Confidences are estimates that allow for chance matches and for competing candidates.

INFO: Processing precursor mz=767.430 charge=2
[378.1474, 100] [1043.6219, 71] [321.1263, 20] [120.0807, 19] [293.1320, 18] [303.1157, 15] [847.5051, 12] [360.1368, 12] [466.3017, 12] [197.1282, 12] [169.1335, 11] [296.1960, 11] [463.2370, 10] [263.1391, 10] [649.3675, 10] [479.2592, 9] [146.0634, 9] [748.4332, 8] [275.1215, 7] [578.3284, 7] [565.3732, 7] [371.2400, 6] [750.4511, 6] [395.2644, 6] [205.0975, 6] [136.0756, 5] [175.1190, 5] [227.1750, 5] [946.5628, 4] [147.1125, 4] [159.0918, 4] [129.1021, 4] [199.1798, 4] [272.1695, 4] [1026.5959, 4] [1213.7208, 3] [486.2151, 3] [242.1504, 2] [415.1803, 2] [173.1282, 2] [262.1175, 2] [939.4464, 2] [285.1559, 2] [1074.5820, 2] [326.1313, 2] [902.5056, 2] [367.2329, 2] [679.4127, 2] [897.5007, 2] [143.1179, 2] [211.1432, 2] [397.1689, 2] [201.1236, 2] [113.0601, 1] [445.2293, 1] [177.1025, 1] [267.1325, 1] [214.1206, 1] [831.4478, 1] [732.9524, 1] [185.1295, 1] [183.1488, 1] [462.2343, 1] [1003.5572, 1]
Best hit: [Acetyl]-MFGIPVVVAVNAFK (prob. 0.99)
Calculated monoisotopic mass: 1532.8425 Da
Matched intensity: 80%
Bonds covered: 10 of 13
Source protein: C-1-tetrahydrofolate synthase, cytoplasmic (MTHFD1, P11586)
Location: 747-760
Precursor neutral mass: 1532.845 Da
Peak assignments: [(147.1125, "y1+"), (479.2592, "y4+"), (578.3284, "y5+"), (649.3675, "y6+"), (748.4332, "y7+"), (847.5051, "y8+"), (946.5628, "y9+"), (1043.6219, "y10+"), (1213.7208, "y12+"), (321.1263, "b2+"), (378.1474, "b3+"), (129.1021, "y1-H2O+"), (462.2343, "y4-NH3+"), (1026.5959, "y10-NH3+"), (303.1157, "b2-H2O+"), (360.1368, "b3-H2O+"), (146.0634, "a1+"), (293.1320, "a2+"), (169.1335, "internal-PV-CO"), (177.1025, "internal-FG-CO"), (183.1488, "internal-IP-CO"), (197.1282, "internal-PV"), (205.0975, "internal-FG"), (211.1432, "internal-IP"), (285.1559, "internal-AVN"), (296.1960, "internal-PVV"), (367.2329, "internal-GIPV"), (395.2644, "internal-PVVV"), (466.3017, "internal-PVVVA"), (565.3732, "internal-PVVVAV"), (120.0807, "imm. F")]

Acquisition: Sample organism: Homo sapiens. Recorded for this sample: strain: OVISE; material: cultured cells; genotype: ARID1A mutant with tet-inducible wild-type ARID1A; treatment: vehicle (DMSO); time: 96 h; medium: RPMI 1640 with 10% fetal calf serum. The enzyme used for digestion was trypsin. MS2 fragmentation method: HCD.